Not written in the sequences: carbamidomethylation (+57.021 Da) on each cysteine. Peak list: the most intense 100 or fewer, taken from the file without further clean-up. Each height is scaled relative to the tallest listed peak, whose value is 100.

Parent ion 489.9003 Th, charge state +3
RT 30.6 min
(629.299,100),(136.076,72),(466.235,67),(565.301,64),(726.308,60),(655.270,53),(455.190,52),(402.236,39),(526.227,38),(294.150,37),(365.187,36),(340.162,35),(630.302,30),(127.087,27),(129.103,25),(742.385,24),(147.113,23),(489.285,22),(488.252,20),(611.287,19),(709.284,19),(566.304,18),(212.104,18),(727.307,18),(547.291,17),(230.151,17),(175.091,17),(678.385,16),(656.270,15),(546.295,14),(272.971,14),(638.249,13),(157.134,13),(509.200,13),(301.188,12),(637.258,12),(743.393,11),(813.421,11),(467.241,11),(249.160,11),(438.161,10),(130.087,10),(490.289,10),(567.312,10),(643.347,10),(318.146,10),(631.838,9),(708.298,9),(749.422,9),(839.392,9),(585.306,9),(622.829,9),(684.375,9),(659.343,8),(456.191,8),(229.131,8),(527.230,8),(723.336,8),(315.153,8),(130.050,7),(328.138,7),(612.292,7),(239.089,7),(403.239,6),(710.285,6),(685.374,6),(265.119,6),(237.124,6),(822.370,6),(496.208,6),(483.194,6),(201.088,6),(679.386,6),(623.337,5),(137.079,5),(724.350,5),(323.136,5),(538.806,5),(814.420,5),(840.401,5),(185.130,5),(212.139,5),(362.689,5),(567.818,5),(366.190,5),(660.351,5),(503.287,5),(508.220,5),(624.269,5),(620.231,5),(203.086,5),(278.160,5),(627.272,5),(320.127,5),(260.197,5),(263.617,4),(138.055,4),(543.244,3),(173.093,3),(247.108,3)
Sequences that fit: {"PNQDAEALYTAM[+15.9949]K": "firm, 99%"}
Modified residues: oxidation on M12 | Chemical formula: C62H98N16O23S | Monoisotopic mass: 1466.6711 Da | Precursor mass error: +5.4 ppm | Explained intensity: 78% | Cleavages seen: 11 of 12 | From protein: Annexin A6 (ANXA6, P08133) | Residues: 22-34 | Protein's organism: Homo sapiens | Neutral mass: 1466.679 Da | Order not shown by the fragments: P1-N2
Interpreted peaks:
129.103: y1-H2O+
130.087: y1-NH3+
136.076: Imm-Y
137.079: Imm-Y isotope
147.113: y1+
157.134: internal AL-CO
173.093: internal TA
185.130: internal AL
201.088: internal AE
212.104: b2+
230.151: y2-CH4SO+
237.124: internal YT-CO
247.108: internal YT-H2O
265.119: internal YT
294.150: y2+
301.188: y3-CH4SO+
315.153: y5++
320.127: internal TAM[+15.9949]
323.136: b3-NH3+
340.162: b3+
362.689: y6-H2O++
365.187: y3+
366.190: y3+ isotope
402.236: y4-CH4SO+
403.239: y4-CH4SO+ isotope
438.161: b4-NH3+
455.190: b4+
456.191: b4+ isotope
466.235: y4+
467.241: y4+ isotope
483.194: internal YTAM[+15.9949]
508.220: b5-H2O+
509.200: b5-NH3+
526.227: b5+
527.230: b5+ isotope
565.301: y5-CH4SO+
566.304: y5-CH4SO+ isotope
567.312: y5-CH4SO+ 2nd isotope
611.287: y5-H2O+
612.292: y5-H2O+ isotope
627.272: a6+
629.299: y5+
630.302: y5+ isotope
637.258: b6-H2O+
638.249: b6-NH3+
655.270: b6+
656.270: b6+ isotope
678.385: y6-CH4SO+
679.386: y6-CH4SO+ isotope
708.298: b7-H2O+
709.284: b7-NH3+
710.285: b7-NH3+ isotope
726.308: b7+
727.307: b7+ isotope
742.385: y6+
743.393: y6+ isotope
749.422: y7-CH4SO+
813.421: y7+
814.420: y7+ isotope
822.370: b8-NH3+
839.392: b8+
840.401: b8+ isotope

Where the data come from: Organism(s): Homo sapiens. How were the ions fragmented? By HCD.